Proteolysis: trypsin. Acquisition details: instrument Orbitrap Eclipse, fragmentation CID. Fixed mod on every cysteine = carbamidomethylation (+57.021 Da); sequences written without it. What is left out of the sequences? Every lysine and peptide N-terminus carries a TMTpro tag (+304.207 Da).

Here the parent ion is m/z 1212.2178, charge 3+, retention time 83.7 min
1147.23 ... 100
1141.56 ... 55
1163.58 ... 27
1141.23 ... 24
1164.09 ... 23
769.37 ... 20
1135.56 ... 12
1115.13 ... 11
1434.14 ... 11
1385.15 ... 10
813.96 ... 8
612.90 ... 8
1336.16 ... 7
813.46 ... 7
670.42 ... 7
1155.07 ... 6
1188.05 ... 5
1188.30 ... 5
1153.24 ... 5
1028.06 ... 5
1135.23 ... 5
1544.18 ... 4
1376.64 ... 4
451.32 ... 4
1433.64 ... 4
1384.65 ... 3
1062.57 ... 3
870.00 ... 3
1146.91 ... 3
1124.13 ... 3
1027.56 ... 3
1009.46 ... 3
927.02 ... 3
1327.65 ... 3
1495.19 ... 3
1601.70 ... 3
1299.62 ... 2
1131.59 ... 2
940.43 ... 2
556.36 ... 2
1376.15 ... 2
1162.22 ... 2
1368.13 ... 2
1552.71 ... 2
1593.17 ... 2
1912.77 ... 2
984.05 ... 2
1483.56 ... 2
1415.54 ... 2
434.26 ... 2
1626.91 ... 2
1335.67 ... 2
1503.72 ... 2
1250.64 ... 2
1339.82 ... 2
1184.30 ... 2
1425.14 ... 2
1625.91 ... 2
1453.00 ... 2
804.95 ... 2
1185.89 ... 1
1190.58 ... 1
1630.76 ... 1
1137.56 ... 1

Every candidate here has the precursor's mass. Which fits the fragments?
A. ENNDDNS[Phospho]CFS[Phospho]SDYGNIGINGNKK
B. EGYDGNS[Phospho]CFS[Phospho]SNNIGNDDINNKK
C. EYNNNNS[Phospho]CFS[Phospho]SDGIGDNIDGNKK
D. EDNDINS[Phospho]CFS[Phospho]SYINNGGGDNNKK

Which one? B, EGYDGNS[Phospho]CFS[Phospho]SNNIGNDDINNKK. Matching b and y ions: 3 for A, 15 for B, 3 for C and 6 for D.

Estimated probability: 95%
Marked peaks:
769.37 b4
1434.14 y19²⁺ isotope
1385.15 y19-H3PO4²⁺ isotope
813.96 y9²⁺ isotope
612.90 y5²⁺
813.46 y9²⁺
670.42 y6²⁺
1028.06 y13²⁺ isotope
451.32 y1
1433.64 y19²⁺
1384.65 y19-H3PO4²⁺
870.00 y10²⁺
1027.56 y13²⁺
1009.46 b7-H3PO4
927.02 y11²⁺
940.43 b6
556.36 y4²⁺
984.05 y12²⁺
1483.56 b10-H3PO4
434.26 b1
1626.91 y9 isotope
1339.82 y6
1625.91 y9
804.95 y9-NH3²⁺